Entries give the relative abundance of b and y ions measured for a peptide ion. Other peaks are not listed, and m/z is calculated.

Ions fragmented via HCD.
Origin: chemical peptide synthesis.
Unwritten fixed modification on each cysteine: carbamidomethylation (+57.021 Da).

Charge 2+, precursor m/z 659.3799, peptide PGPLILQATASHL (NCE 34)
132.102 5 y1
155.081 52 b2
252.134 33 b3
269.161 63 y2
300.161 1 y6 2+
356.193 36 y3
365.218 100 b4
427.230 19 y4
478.302 52 b5
528.278 28 y5
582.343 20 y11 2+
591.386 17 b6
593.833 4 b12 2+
599.315 42 y6
610.854 4 y12 2+
719.445 8 b7
727.373 38 y7
790.482 8 b8
840.457 96 y8
891.530 4 b9
953.541 44 y9
962.567 3 b10
1049.599 7 b11
1066.625 12 y10
1163.678 6 y11
1220.700 13 y12

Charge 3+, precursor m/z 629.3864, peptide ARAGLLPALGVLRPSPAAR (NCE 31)
175.119 86 y1
228.146 19 b2
251.143 7 y5 2+
299.669 9 y6 2+
340.216 9 b7 2+
375.735 11 b8 2+
414.246 9 y4
460.787 21 b10 2+
510.322 8 b11 2+
582.372 27 b6
598.331 75 y6
644.914 43 b13 2+
652.893 79 y13 2+
709.436 31 y14 2+
736.957 10 b15 2+
750.462 26 b8
765.978 16 y15 2+
794.488 41 y16 2+
821.002 27 b17 2+
830.007 100 y17 2+
856.520 81 b18 2+
920.568 18 b10

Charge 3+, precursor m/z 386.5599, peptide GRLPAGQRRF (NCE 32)
166.086 2 y1
212.637 5 b4 2+
214.130 22 b2
248.156 4 b5 2+
276.666 3 b6 2+
327.214 100 b3
367.706 6 y6 2+
416.233 75 y7 2+
418.746 6 b8 2+
472.775 56 y8 2+
495.304 11 b5
552.325 10 b6
734.406 2 y6

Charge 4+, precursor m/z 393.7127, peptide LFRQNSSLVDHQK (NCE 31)
147.113 31 y1
206.619 10 y3 2+
261.160 3 b2
264.132 8 y4 2+
275.171 28 y2
313.666 21 y5 2+
370.208 15 y6 2+
373.701 4 b6 2+
412.230 55 y3
413.725 8 y7 2+
417.261 8 b3
433.226 5 b11 3+
457.241 6 y8 2+
475.913 3 b12 3+
486.920 7 y12 3+
527.257 86 y4
545.319 10 b4
626.326 100 y5
649.336 9 b11 2+
656.342 3 y11 2+
659.362 10 b5
739.410 34 y6
746.394 3 b6
826.442 16 y7
833.426 27 b7
913.474 3 y8

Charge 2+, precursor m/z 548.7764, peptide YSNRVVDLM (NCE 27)
150.058 46 y1
251.103 4 b2
261.127 2 b4 2+
263.142 18 y2
360.195 1 b6 2+
378.169 2 y3
417.709 25 b7 2+
474.251 5 b8 2+
521.247 6 b4
620.315 11 b5
719.383 30 b6
732.407 2 y6
834.410 100 b7
846.450 11 y7
933.482 11 y8
947.495 52 b8

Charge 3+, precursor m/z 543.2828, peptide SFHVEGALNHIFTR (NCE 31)
175.119 24 y1
235.108 5 b2
276.167 10 y2
337.193 42 y5 2+
372.167 73 b3
394.214 100 y6 2+
423.235 97 y3
471.235 24 b4
514.785 36 y9 2+
536.319 95 y4
546.765 23 b10 2+
579.307 69 y10 2+
600.278 17 b5
603.307 5 b11 2+
628.841 75 y11 2+
657.299 8 b6
673.378 48 y5
697.370 48 y12 2+
728.336 33 b7
787.421 35 y6
841.420 15 b8
900.505 14 y7
955.463 26 b9
1028.564 21 y9
1157.606 21 y10